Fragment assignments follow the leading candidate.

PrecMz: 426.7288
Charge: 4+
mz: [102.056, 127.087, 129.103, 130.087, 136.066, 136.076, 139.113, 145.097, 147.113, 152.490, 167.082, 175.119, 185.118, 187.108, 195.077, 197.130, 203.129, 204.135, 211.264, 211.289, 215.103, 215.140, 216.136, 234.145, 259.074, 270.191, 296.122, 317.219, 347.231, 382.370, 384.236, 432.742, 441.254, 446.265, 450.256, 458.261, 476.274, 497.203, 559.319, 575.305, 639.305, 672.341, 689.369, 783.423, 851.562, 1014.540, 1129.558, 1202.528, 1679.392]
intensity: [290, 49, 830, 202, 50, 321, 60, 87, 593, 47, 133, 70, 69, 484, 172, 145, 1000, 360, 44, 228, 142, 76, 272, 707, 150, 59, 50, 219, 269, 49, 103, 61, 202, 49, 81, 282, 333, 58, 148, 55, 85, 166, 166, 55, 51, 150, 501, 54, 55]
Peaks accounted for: 102.056 = E immonium, 127.087 = b2-NH3²⁺, 129.103 = y1-H2O, 130.087 = y1-NH3, 147.113 = y1, 187.108 = int(VD-CO), 215.103 = int(VD), 216.136 = y2-H2O, 234.145 = y2, 270.191 = b2, 347.231 = y3, 384.236 = b3, 441.254 = b8-H2O²⁺, 450.256 = b8²⁺, 458.261 = y4-H2O, 476.274 = y4, 672.341 = b6, 783.423 = b7-NH3, 1014.540 = b9, 1129.558 = b10
Leading candidate: RINSNSKVDDVELSK
P(correct): 99%
Other contenders: none
Modified residues: none; Elemental formula: C70H122N22O27; Calculated monoisotopic mass: 1702.8850 Da; Precursor mass error: +0.7 ppm; Share of listed intensity explained: 58%; Bonds covered: 10 of 14; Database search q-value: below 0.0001; Observed mass: 1702.886 Da; Residues whose order the peaks leave open: R1-I2, S4-S6, K7-V8

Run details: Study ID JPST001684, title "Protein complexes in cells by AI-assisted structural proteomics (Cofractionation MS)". organism=Bacillus subtilis subsp. subtilis str. 168. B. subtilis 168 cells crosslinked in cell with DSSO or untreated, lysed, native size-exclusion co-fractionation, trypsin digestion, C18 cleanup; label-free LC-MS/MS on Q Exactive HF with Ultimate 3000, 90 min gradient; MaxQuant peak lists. Experimental condition: strain: 168. The peptides come from proteins digested with trypsin.